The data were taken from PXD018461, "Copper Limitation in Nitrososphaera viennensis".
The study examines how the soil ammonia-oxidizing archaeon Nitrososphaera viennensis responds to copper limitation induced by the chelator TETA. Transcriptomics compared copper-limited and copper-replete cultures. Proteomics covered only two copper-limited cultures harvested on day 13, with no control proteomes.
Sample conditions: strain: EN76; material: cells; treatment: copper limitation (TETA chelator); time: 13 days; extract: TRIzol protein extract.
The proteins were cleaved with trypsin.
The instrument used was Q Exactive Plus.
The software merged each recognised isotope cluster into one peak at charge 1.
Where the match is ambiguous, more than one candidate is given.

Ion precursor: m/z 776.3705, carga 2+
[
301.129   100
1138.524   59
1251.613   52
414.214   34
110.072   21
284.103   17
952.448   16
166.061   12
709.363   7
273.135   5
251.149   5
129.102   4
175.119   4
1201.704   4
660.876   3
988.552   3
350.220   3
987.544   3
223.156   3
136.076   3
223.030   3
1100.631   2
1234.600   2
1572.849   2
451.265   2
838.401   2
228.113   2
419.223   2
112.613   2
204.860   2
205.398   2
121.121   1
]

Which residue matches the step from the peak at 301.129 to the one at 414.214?
The match is leucine or isoleucine (L/I): gap 113.085, residue mass 113.084.

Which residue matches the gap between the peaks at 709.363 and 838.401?
Observed 129.038, residue mass 129.043, matched to glutamate (E).

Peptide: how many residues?
The peptide has 12 residues.

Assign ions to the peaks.
ion	m/z
y1	175.119
y6	709.363
y7	838.401
y8	952.448
y9	1138.524
y10	1251.613
b2	301.129
b3	414.214
a2	273.135
int. HI-28	223.156
int. HI	251.149
immonium H	110.072
immonium Y	136.076

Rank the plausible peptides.
YHIWNESYVNAR
Assignment confidence: firm